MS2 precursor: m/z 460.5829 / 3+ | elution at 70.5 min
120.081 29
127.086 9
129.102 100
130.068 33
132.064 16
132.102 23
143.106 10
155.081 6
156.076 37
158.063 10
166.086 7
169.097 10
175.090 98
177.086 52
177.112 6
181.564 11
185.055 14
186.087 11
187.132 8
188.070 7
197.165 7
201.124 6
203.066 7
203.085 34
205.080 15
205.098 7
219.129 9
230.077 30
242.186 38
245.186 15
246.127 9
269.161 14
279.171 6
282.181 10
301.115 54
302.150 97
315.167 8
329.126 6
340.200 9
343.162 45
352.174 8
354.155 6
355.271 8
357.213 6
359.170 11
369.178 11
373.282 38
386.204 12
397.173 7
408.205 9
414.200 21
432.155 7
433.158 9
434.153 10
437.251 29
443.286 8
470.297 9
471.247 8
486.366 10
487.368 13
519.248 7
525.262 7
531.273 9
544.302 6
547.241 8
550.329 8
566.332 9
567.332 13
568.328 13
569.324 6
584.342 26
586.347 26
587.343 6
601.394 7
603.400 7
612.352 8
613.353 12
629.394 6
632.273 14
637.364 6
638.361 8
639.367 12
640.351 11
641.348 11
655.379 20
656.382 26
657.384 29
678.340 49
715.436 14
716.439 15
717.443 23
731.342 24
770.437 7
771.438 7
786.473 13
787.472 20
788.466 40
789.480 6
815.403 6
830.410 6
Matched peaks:
- 156.076: y1+ +H
- 269.161: y2+ +L
- 340.200: y3+ +A
- 437.251: y4+ +P
- 219.129: y4++
- 550.329: y5+ +L
- 632.273: b5+
- 731.342: b6+ +V
- 830.410: b7+ +V
- 246.127: a2+
Possible sequences:
  C(+57.02)LKDDVVLPALH (good, 90%)
Molecular formula: C61H102N16O18S
Calculated mass: 1378.7279 Da
Precursor mass error: -0.7 ppm
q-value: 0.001
Specificity: one end was not made by the enzyme

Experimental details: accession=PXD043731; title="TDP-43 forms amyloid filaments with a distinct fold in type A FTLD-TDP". Sample from Homo sapiens. Digestion enzyme: chymotrypsin. Data were collected with HCD fragmentation on Orbitrap Eclipse.